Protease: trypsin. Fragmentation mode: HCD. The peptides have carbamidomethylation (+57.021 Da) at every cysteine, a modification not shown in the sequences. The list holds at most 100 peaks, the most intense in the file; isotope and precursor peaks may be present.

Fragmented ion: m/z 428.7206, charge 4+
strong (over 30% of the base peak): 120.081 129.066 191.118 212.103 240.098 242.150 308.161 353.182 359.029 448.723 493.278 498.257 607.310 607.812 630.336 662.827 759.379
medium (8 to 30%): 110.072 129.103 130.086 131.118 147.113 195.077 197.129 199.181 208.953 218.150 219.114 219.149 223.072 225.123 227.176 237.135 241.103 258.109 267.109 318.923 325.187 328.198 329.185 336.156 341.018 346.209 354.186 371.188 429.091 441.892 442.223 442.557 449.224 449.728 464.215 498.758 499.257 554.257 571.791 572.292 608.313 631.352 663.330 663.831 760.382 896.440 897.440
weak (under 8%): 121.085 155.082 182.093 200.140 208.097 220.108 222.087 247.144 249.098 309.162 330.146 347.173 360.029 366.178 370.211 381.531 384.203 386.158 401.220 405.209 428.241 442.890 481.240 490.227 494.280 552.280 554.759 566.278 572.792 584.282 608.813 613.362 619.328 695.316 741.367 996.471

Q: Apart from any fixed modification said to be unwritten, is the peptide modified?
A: No modifications to list.

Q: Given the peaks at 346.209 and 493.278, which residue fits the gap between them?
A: Observed 147.069, residue mass 147.068, matched to phenylalanine (F).

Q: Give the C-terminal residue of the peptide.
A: The residue is lysine (K).

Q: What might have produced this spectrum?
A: EQLQAFVHEHFQAK
Estimated confidence: 99%

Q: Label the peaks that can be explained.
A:
147.113	y1
218.150	y2
346.209	y3
493.278	y4
247.144	y4^2
630.336	y5
759.379	y6
896.440	y7
448.723	y7^2
498.257	y8^2
571.791	y9^2
381.531	y9^3
607.310	y10^2
405.209	y10^3
258.109	b2
129.103	y1-18
130.086	y1-17
200.140	y2-18
328.198	y3-18
329.185	y3-17
741.367	y6-18
662.827	y11-17^2
240.098	b2-18
353.182	b3-18
481.240	b4-18
552.280	b5-18
191.118	int. AF-28
219.114	int. AF
237.135	int. VH
242.150	int. QL
249.098	int. HE-18
267.109	int. HE
347.173	int. QAF
366.178	int. VHE
370.211	int. QLQ
384.203	int. FVH
110.072	Imm-H
120.081	Imm-F
121.085	Imm-F isotope
241.103	b2-18 isotope
354.186	b3-18 isotope
449.224	y7^2 isotope
449.728	y7^2 2nd isotope
494.280	y4 isotope
498.758	y8^2 isotope
499.257	y8^2 2nd isotope
572.292	y9^2 isotope
572.792	y9^2 2nd isotope
607.812	y10^2 isotope
608.313	y10^2 2nd isotope
608.813	y10^2 3rd isotope
663.330	y11-17^2 isotope
663.831	y11-17^2 2nd isotope
760.382	y6 isotope
897.440	y7 isotope

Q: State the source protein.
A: Trehalase (TREH, O43280), residues 84 to 97.